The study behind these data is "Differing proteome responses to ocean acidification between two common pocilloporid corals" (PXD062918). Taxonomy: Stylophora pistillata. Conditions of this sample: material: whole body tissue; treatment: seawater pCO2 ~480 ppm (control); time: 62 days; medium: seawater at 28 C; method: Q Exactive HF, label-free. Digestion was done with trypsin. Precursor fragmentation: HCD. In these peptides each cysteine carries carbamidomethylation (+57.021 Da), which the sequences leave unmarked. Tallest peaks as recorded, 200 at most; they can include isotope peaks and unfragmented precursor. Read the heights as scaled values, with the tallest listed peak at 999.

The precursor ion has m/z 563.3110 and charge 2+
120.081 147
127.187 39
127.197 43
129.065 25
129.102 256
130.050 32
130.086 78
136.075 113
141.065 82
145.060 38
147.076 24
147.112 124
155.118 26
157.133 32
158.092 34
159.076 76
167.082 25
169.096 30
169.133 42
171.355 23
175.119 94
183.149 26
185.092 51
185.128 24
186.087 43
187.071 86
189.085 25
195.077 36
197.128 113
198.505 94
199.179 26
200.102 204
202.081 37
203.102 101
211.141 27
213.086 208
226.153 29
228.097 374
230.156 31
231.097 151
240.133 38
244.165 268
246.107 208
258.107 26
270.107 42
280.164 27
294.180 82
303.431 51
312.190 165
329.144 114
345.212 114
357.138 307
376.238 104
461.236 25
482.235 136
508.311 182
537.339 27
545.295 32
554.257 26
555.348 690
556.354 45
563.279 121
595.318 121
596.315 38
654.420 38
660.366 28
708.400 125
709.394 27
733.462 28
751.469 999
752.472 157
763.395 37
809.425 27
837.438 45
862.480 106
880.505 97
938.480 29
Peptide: SGTEPVPITPK
Match confidence: 0.99
Chemical formula: C50H84N12O17
Calculated mass: 1124.6077 Da
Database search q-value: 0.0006
Protein: Dipeptidyl peptidase family member 6 (dpf-6, A0A2B4SLC3)
Location: 82-92
Species: Stylophora pistillata
Order not fixed by the main ion series: S1-G2, P7-I8
Fragment assignments: 129.102: y1-H2O, 130.086: y1-NH3, 141.065: internal GT-H2O, 145.060: b2, 147.112: y1, 159.076: internal GT, 169.133: internal PV-CO, 197.128: internal PV, 203.102: internal TE-CO, 213.086: internal TE-H2O, 226.153: y2-H2O, 228.097: b3-H2O, 231.097: internal TE, 244.165: y2, 246.107: b3, 294.180: internal PVP, 312.190: internal PIT, 345.212: y3, 357.138: b4-H2O, 376.238: y7^2+, 508.311: internal PVPIT, 537.339: y5-H2O, 555.348: y5, 556.354: y5 13C, 654.420: y6, 733.462: y7-H2O, 751.469: y7, 752.472: y7 13C, 763.395: b8-H2O, 880.505: y8